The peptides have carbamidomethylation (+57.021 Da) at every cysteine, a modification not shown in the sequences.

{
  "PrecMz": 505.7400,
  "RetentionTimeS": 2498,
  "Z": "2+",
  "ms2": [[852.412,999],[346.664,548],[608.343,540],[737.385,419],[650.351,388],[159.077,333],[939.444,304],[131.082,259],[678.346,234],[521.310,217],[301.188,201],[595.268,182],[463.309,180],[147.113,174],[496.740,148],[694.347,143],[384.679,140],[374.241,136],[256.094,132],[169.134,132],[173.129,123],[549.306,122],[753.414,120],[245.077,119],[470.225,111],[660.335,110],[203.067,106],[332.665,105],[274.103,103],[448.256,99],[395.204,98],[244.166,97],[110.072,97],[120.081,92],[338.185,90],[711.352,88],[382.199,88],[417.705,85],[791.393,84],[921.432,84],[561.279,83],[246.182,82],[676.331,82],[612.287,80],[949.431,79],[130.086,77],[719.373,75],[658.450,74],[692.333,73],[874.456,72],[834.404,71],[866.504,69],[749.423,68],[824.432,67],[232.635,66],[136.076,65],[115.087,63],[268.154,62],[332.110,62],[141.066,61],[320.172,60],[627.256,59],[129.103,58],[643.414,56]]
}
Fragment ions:
y1+ +K: 147.113
y2+ +V: 246.182
y4+ +GA: 374.241
y5+ +F: 521.310
y6+ +S: 608.343
y7+ +E: 737.385
y8+ +D: 852.412
y9+ +S: 939.444
y9++: 470.225
b2+ +AS: 159.077
b3+ +D: 274.103
y1-H2O+: 129.103
y1-NH3+: 130.086
y7-H2O+: 719.373
y8-H2O+: 834.404
y8-H2O++: 417.705
y9-H2O+: 921.432
b2-H2O+: 141.066
b3-H2O+: 256.094
a2+: 131.082
precursor-H2O++: 496.740
internal SD: 203.067
internal DE: 245.077
internal SDE: 332.110
F immonium: 120.081
Assignment: ASDESFGAVK
Confidence: strong
Alternative assignments: n/a
Modifications: none; Formula: C43H67N11O17; Monoisotopic mass: 1009.4716 Da; Intensity explained: 51%; Cleavages seen: 8 of 9; Source protein: NAD kinase (NADK, O95544); Protein's organism: Homo sapiens; Neutral mass: 1009.465 Da

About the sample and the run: The sample analysed here came from Homo sapiens. How were the ions fragmented? By HCD.